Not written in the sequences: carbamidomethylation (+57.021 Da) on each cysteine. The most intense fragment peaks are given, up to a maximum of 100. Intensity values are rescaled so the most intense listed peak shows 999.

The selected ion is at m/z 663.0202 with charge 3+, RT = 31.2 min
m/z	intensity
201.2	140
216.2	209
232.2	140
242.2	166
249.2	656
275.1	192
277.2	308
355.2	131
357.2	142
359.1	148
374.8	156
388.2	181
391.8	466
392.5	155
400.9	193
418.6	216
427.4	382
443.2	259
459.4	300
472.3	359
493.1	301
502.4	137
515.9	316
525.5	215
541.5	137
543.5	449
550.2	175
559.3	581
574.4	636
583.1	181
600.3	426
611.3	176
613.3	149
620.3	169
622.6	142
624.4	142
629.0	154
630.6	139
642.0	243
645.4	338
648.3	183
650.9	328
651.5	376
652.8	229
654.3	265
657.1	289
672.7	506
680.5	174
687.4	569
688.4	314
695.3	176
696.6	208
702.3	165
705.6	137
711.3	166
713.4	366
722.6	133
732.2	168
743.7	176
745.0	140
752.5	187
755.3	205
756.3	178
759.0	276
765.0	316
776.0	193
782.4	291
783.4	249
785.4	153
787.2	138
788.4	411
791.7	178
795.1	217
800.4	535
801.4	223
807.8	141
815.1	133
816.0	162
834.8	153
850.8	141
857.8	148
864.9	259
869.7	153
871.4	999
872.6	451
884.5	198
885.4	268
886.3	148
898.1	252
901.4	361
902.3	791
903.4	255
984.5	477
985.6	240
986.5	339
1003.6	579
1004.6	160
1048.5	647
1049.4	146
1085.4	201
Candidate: KNNDQISALTNTLDALQK [99%]
Mods: none
Molecular formula: C83H143N25O31
Calculated monoisotopic mass: 1986.0382 Da
Precursor error: +0.3 ppm
Cleavages seen: 13 of 17
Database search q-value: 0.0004
Order not shown by the fragments: K1-N3, Q5-I6, Q17-K18
Peak assignments:
275.1 y2
357.2 b3
388.2 y3
400.9 b7++
459.4 y4
472.3 b4
502.4 y9++
543.5 b10++
559.3 y10++
574.4 y5
600.3 b5 or b11++
650.9 b12++
687.4 y6
688.4 y6 M+1
713.4 b6
765.0 b14++
782.4 b7-H2O
788.4 y7
800.4 b7 or b15++
816.0 y15++
871.4 b8
872.6 b8 M+1
884.5 y8-H2O
984.5 b9
985.6 b9 M+1
1003.6 y9
1004.6 y9 M+1

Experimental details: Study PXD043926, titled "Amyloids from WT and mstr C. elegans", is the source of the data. The sample material stems from Caenorhabditis elegans. Sample details: strain: N2; genotype: wild type; material: whole worms; time: young adult; extract: amyloid enrichment (water-recovered, NaCl-precipitated insoluble fraction). Protease used: trypsin. Measured on Orbitrap Fusion Lumos (HCD). Expect fragment mass errors of up to 0.5 m/z.